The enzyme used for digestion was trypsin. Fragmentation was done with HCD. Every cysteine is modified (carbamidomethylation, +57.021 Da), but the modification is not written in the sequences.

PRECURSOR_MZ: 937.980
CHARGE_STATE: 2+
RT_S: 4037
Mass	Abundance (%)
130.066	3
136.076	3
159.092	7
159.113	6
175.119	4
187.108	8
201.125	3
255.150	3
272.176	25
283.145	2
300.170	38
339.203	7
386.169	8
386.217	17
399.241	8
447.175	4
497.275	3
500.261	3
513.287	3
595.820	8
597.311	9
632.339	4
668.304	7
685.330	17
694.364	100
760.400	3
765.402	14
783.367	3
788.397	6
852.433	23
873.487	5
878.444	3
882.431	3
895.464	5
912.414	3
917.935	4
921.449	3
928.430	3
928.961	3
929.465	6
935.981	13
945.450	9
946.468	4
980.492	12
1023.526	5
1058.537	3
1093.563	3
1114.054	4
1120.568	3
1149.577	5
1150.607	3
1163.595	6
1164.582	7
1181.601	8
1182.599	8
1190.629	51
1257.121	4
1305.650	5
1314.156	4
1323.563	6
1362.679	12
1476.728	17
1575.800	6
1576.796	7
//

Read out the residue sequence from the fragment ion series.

The precursor ion at m/z 937.980 carries charge 2+, so its neutral mass is 1873.945 Da.

We read the y series from the C-terminus, starting from water plus a proton (19.018):
y1 175.119: +156.101 = R
y3 386.217: +211.098 = a gap consistent with N + P
y4 500.261: +114.044 = N
y5 597.311: +97.050 = P
y6 694.364: +97.053 = P
y7 765.402: +71.038 = A
y8 852.433: +87.031 = S
y9 980.492: +128.059 = Q
y10 1093.563: +113.071 = L/I
y11 1190.629: +97.066 = P
y12 1305.650: +115.021 = D
y13 1362.679: +57.029 = G
y14 1476.728: +114.049 = N
y15 1575.800: +99.072 = V
What is left from the last y ion to MH+: 299.15 = a gap consistent with L/I + W

b ladder, read from the N-terminal end, beginning with a proton (1.007):
b2 300.170: +299.163 = a gap consistent with L/I + W
b3 399.241: +99.071 = V
b4 513.287: +114.046 = N
b6 685.330: +172.043 = a gap consistent with D + G
b8 895.464: +210.134 = a gap consistent with L/I + P
b9 1023.526: +128.062 = Q
b11 1181.601: +158.075 = a gap consistent with A + S, or G + T

Reading, N- to C-terminus: [gap 299.163]VNGDPLQSAPPN[gap 211.098]R (unresolved stretches are given as masses). I and L are not distinguished.

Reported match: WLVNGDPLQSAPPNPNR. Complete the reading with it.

299.163 Da is WL, whose residues add up to 299.163.
211.098 Da is PN, whose residues add up to 211.096.
The peptide's calculated mass is 1873.943 Da.

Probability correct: 0.99
Fragment matches: 694.364: y6, 1190.629: y11, 300.170: b2, 272.176: a2, 852.433: y8, 685.330: b6, 386.217: y3, 1476.728: y14, 765.402: y7, 1362.679: y13, 980.492: y9, 597.311: y5, 399.241: b3, 1182.599: b11 M+1, 595.820: y11^2+, 386.169: internal VNGD, 1181.601: b11, 1576.796: y15 M+1, 159.092: immonium W, 668.304: b6-NH3, 339.203: internal PLQ, 1164.582: b11-NH3, 1575.800: y15, 788.397: y15^2+, 929.465: precursor-NH3^2+, 1163.595: b11-H2O, 1305.650: y12, 1023.526: b9, 895.464: b8, 175.119: y1, 1093.563: y10, 497.275: internal PLQSA, 878.444: b8-NH3, 513.287: b4, 500.261: y4, 928.961: precursor-H2O^2+